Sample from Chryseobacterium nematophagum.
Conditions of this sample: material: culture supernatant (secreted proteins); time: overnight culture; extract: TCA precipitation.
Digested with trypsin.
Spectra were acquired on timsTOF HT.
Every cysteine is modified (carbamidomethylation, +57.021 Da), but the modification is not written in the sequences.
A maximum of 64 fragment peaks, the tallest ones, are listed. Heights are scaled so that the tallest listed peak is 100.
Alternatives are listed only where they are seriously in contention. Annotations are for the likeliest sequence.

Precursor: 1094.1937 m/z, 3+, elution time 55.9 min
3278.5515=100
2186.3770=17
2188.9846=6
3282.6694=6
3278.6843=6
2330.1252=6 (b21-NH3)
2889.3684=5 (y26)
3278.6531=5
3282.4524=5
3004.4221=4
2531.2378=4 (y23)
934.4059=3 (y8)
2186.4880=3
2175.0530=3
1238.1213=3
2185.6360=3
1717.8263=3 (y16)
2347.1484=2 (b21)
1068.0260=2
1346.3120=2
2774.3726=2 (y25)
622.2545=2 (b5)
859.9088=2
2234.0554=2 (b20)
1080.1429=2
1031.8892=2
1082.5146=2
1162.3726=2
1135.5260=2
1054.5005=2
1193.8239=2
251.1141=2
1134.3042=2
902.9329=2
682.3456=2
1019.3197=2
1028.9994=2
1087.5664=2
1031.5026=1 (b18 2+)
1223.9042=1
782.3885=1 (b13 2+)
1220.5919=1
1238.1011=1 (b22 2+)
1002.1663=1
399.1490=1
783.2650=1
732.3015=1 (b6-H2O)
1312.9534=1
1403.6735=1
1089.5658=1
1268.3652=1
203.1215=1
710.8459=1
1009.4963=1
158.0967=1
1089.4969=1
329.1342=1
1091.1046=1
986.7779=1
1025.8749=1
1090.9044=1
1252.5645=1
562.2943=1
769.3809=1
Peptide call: FMLDDQSLTYLHVPAGCITAIQAEEENSK
Confidence: 90%
Mods: only the fixed ones
Chemical formula: C142H222N36O49S2
Precursor error: +5.0 ppm
Explained intensity: 14%
Observed mass: 3279.559 Da
Stretches of unproven order: F1-L3, S7-V13, P14-I18, T19-A20, A23-K29